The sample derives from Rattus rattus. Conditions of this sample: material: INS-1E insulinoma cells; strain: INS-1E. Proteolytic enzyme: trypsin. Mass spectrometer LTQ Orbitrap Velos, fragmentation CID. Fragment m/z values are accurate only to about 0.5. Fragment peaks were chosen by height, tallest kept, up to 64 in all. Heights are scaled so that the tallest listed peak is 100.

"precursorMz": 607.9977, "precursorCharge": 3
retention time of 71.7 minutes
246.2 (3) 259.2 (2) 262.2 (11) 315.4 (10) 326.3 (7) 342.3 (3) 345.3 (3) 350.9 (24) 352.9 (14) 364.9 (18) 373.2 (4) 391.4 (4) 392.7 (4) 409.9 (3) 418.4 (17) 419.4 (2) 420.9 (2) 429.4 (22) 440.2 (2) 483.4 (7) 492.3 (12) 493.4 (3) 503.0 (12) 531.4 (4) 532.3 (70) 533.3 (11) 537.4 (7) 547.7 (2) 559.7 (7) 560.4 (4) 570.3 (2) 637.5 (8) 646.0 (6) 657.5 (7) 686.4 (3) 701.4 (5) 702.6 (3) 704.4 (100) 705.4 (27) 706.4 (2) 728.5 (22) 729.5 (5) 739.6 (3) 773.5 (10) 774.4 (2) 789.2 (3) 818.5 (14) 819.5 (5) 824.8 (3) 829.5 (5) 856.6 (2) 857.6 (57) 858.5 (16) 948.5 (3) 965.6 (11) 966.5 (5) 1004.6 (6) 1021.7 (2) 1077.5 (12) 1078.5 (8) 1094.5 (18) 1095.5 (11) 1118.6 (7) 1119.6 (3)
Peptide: [iTRAQ8plex]-INPVEFNPDFVAR
Confidence: firm
Could also be: none close
Elemental formula: C77[13C]7H128N21[15N]O23
Calculated mass: 1820.9728 Da
Precursor mass error: -0.8 ppm
Explained intensity: 80%
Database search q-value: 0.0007
Precursor neutral mass: 1820.971 Da
Fragment matches:
246.2  y2
315.4  b3++
345.3  y3
352.9  y6++
364.9  b4++
409.9  y7++
418.4  b1
419.4  b1 M+1
429.4  b5++
483.4  y8++
492.3  y4
493.4  y4 M+1
503.0  b6++
532.3  b2
533.3  b2 M+1
646.0  y11++
686.4  y6-H2O
704.4  y6
705.4  y6 M+1
728.5  b4
729.5  b4 M+1
739.6  b10++
818.5  y7
819.5  y7 M+1
857.6  b5
858.5  b5 M+1
948.5  y8-NH3
965.6  y8
966.5  y8 M+1
1004.6  b6
1077.5  y9-NH3
1078.5  y9-NH3 M+1
1094.5  y9
1095.5  y9 M+1
1118.6  b7
1119.6  b7 M+1